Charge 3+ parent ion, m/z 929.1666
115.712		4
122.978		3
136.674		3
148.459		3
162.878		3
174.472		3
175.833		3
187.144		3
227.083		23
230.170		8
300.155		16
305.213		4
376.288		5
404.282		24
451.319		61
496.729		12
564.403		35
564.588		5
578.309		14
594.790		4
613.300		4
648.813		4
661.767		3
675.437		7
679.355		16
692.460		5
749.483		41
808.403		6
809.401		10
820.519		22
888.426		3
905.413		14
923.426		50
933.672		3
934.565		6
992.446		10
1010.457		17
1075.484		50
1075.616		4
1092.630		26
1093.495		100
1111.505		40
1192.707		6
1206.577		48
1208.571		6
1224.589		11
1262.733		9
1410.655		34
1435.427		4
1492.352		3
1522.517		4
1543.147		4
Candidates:
1. [+304.2071]-SGETEDSTIADIAVGTNAGQIK[+304.2071], high
Modifications: a TMTpro tag on the N-terminus and a TMTpro tag on K22
Molecular formula: C105[13C]14H199N27[15N]4O44
Intensity explained: 74%
Cleavages seen: 16 of 21
Precursor neutral mass: 2784.478 Da
Order not shown by the fragments: S1-E3, A10-D11, A13-V14, G15-T16
Fragment assignments: b8-H2O at 1093.495; y1 at 451.319; b6 at 923.426; b9-H2O at 1206.577; y4 at 749.483; b8 at 1111.505; y2 at 564.403; b11 at 1410.655; y8 at 1092.630; y5 at 820.519; b7 at 1010.457; int. IAD at 300.155; b4 at 679.355; b6-H2O at 905.413; b3 at 578.309; b9 at 1224.589; b7-H2O at 992.446; y10 at 1262.733; y3-NH3 at 675.437; y6 at 934.565; b5 at 808.403; y3 at 692.460; intact tag at 305.213

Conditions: Protease for the digest: trypsin. Spectra from Orbitrap Exploris 480. Processing: isotope clusters collapsed and converted to charge 1; other peaks left as measured.